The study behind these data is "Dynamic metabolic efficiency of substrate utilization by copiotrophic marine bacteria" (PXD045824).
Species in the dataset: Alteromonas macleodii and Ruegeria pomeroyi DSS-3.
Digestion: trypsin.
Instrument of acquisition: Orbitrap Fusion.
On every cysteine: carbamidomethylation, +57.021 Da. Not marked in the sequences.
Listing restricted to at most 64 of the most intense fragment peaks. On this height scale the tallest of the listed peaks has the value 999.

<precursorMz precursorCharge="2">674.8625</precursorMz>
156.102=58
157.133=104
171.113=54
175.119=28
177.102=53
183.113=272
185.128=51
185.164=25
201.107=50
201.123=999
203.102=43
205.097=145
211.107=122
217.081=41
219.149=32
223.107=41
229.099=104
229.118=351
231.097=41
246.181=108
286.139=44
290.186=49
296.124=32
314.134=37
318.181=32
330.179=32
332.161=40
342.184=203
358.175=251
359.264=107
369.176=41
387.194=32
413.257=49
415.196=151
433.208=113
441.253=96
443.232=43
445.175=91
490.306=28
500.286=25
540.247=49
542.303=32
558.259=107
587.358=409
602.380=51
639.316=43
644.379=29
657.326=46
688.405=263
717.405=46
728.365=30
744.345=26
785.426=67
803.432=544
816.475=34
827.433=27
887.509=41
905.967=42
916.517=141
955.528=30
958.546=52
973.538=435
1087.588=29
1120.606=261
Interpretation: EVFGIDTPMLVK
Reliability: 0.99
Chemical formula: C62H101N13O18S | Matched intensity: 77% | Bonds covered: 9 of 11 | Protein: Cobaltochelatase subunit CobS (SPO2853, Q5LPJ5) | Location: 20-31 | Protein's organism: Ruegeria pomeroyi | Neutral mass: 1347.710 Da | Residues the ladder does not order: E1-V2, V11-K12
Peak assignments: int(GI) = 171.113, int(FG-CO) = 177.102, int(PM-CO) = 201.107, a2 = 201.123, int(FG) = 205.097, b2-H2O = 211.107, int(DT) = 217.081, int(PM) = 229.099, b2 = 229.118, y2 = 246.181, int(GID) = 286.139, int(DTP-H2O) = 296.124, int(DTP) = 314.134, int(FGI) = 318.181, int(PML) = 342.184, b3-H2O = 358.175, y3 = 359.264, b4-H2O = 415.196, b4 = 433.208, int(PMLV) = 441.253, int(TPML) = 443.232, int(DTPM) = 445.175, y4 = 490.306, y5 = 587.358, y6 = 688.405, y7-H2O = 785.426, y7 = 803.432, y8 = 916.517, y9-H2O = 955.528, y9 = 973.538, y10 = 1120.606